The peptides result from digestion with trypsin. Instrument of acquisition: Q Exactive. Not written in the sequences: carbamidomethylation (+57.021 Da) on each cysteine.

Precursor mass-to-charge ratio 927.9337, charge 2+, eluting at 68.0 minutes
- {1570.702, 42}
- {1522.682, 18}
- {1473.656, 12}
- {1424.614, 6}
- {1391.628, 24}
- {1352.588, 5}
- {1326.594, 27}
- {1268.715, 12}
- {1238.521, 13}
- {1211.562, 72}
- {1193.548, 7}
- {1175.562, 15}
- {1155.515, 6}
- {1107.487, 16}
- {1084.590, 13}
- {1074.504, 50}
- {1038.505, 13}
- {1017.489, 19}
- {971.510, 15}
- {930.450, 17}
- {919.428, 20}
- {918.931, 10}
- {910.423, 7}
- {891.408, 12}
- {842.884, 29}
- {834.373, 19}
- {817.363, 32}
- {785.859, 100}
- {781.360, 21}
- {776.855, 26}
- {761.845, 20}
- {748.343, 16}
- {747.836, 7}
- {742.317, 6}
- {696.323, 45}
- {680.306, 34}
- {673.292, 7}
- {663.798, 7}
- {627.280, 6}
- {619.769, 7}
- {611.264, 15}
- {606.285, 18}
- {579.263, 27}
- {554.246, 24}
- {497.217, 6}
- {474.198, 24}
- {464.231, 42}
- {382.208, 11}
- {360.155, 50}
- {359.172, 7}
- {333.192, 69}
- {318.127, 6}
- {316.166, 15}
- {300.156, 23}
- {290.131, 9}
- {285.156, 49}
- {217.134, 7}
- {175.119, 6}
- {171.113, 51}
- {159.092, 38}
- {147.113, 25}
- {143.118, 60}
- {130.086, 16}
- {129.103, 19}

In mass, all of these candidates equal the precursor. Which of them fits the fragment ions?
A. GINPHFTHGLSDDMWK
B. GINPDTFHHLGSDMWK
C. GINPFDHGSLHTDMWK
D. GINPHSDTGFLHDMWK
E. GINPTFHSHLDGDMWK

Candidate C: GINPFDHGSLHTDMWK. Matched ions (b and y): 15 for A, 15 for B, 27 for C, 15 for D and 15 for E.

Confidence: very strong, 99%
Fragment assignments:
y(1)-H2O 129.10
y(1)-NH3 130.09
a(2) 143.12
y(1) 147.11
imm(W) 159.09
b(2) 171.11
b(3) 285.16
MW-CO internal 290.13
y(2)-NH3 316.17
MW internal 318.13
y(2) 333.19
NPF internal 359.17
PFD internal 360.16
b(4) 382.21
y(3) 464.23
NPFD internal 474.20
PFDH internal 497.22
y(4) 579.26
y(10)²⁺ 606.29
b(6)-NH3 627.28
y(11)²⁺ 663.80
y(5) 680.31
b(13)²⁺ 696.32
b(14)²⁺ 761.85
y(13)-H2O²⁺ 776.86
b(7) 781.36
y(13)²⁺ 785.86
y(6) 817.36
y(14)-NH3²⁺ 834.37
y(14)²⁺ 842.88
parent-H2O²⁺ 918.93
parent-NH3²⁺ 919.43
y(7) 930.45
y(8) 1017.49
b(10) 1038.51
y(9) 1074.50
b(11) 1175.56
y(10)-H2O 1193.55
y(10) 1211.56
y(11) 1326.59
b(13) 1391.63
y(12) 1473.66
b(14) 1522.68
y(13) 1570.70